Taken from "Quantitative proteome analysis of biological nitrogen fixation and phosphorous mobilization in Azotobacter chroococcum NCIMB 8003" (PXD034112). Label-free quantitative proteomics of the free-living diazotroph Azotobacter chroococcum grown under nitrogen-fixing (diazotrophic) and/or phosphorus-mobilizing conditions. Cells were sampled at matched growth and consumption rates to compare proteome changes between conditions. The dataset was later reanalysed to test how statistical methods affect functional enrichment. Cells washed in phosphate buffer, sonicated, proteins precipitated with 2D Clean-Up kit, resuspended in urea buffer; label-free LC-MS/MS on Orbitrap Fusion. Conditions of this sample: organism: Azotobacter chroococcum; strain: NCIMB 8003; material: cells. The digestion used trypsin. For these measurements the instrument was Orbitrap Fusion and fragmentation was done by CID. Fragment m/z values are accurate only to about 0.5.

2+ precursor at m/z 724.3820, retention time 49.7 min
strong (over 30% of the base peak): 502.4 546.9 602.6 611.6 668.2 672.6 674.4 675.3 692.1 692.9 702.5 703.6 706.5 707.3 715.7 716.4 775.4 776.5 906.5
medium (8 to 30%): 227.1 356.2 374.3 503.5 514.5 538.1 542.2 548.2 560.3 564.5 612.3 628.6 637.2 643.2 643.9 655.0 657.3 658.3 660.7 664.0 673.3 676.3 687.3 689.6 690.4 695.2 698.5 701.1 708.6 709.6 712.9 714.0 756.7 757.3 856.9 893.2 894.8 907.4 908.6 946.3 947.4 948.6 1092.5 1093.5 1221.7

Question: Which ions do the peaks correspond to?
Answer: 374.3 [y3 +AQR] | 502.4 [y4 +K] | 674.4 [y6 +GD] | 775.4 [y7 +T] | 906.5 [y8 +M] | 1092.5 [y9 +W] | 546.9 [y9^2] | 1221.7 [y10 +E] | 611.6 [y10^2] | 668.2 [y11^2 +L] | 227.1 [b2 +LL] | 356.2 [b3 +E] | 542.2 [b4 +W] | 673.3 [b5 +M] | 946.3 [b8 +TGD] | 657.3 [y6-NH3] | 715.7 [prec-H2O^2] | 716.4 [prec-NH3^2] | 503.5 [y4+i] | 675.3 [y6+i] | 776.5 [y7+i] | 907.4 [y8+i] | 1093.5 [y9+i]

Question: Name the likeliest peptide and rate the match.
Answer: LLEWMTGDKAQR
Estimated confidence: 99%
Also possible: none

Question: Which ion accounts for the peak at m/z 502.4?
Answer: The peak at m/z 502.4 is assigned to y4, which represents the last 4 residues (KAQR), charge 1+.

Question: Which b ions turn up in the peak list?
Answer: b2, b3, b4, b5 and b8.

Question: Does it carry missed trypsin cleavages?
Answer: 1, on the C-terminal side of K9.

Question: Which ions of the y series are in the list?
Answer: y3, y4, y6, y7, y8, y9, y10 and y11.